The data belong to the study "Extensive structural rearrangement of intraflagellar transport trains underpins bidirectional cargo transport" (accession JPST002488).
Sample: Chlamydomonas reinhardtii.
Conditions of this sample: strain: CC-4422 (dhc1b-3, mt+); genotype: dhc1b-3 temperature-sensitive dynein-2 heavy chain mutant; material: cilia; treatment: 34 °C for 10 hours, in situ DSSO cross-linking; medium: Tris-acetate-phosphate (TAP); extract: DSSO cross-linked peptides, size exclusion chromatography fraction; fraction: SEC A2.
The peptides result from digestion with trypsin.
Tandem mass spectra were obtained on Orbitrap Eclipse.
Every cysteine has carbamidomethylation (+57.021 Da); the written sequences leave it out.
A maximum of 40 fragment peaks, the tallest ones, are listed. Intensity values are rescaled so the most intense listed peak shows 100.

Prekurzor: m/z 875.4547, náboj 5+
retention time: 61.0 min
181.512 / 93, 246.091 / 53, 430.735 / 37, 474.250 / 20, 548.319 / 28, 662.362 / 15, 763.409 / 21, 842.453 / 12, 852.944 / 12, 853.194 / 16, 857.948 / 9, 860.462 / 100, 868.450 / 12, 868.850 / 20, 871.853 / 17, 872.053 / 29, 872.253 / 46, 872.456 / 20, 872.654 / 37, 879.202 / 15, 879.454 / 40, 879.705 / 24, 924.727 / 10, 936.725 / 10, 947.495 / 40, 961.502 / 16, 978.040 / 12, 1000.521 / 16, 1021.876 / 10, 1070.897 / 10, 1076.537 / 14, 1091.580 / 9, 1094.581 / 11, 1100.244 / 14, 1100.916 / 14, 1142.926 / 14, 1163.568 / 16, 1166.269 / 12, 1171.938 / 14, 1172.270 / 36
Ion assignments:
548.319: y4
662.362: y5 +N
763.409: y6 +T
860.462: y7 +P
430.735: y7²⁺
947.495: y8 +S
474.250: y8²⁺
1076.537: y9 +E
1163.568: y10 +S
246.091: b2 +MN
868.450: b24³⁺
1021.876: b28³⁺
1070.897: b29³⁺ +F
1142.926: b31³⁺ +SE
1171.938: b32³⁺ +S
842.453: y7-H2O
871.853: p-H2O⁵⁺
872.053: p-NH3⁵⁺
872.253: p-NH3⁵⁺ iso1
872.456: p-NH3⁵⁺ iso2
872.654: p-NH3⁵⁺ iso3
1172.270: b32³⁺ iso1
Candidate: MNIGVSVIKPNDLEALQEALDKHSVTLFFSESPTNPYLR, probability 0.90
Modifications: none
Molecular formula: C196H310N50O61S
Calculated mass: 4372.2413 Da
Cleavages seen: 10 of 38
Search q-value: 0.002
From protein: plant cystathionine gamma-synthase (CHLRE_03g144627v5, A8J355)
Location: 197-235
Protein's organism: Chlamydomonas reinhardtii
Residues the ladder does not order: M1-N2, I3-S24, V25-F28, P36-R39